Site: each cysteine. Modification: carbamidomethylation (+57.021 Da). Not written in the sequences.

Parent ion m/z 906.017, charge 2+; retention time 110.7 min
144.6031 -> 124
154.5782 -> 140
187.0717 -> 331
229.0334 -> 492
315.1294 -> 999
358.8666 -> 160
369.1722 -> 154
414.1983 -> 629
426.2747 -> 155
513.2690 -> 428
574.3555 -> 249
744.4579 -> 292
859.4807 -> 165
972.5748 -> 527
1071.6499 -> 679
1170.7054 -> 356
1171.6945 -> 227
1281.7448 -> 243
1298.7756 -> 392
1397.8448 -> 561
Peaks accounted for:
  574.36 y5
  744.46 y7
  859.48 y8
  972.57 y9
  1071.65 y10
  1170.71 y11
  1298.78 y12
  1397.84 y13
  187.07 b2
  315.13 b3
  414.20 b4
  513.27 b5
  1281.74 y12-17
  426.27 int. VVQV
Hits:
- DAQVVQVVLDGLSNILK - 99%
Modifications: none; Molecular formula: C80H139N21O26; Calculated monoisotopic mass: 1810.0200 Da; Explained intensity: 82%; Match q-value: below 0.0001; Species: Homo sapiens; Order not shown by the fragments: D1-A2, G11-L12, S13-K17

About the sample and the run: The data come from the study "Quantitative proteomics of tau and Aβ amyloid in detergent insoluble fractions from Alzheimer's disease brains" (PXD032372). Organism of origin: Homo sapiens. Recorded for this sample: material: frontal cortex; clinical group: Alzheimer's disease. Digestion: trypsin. Mass spectrometer Orbitrap Eclipse, fragmentation HCD.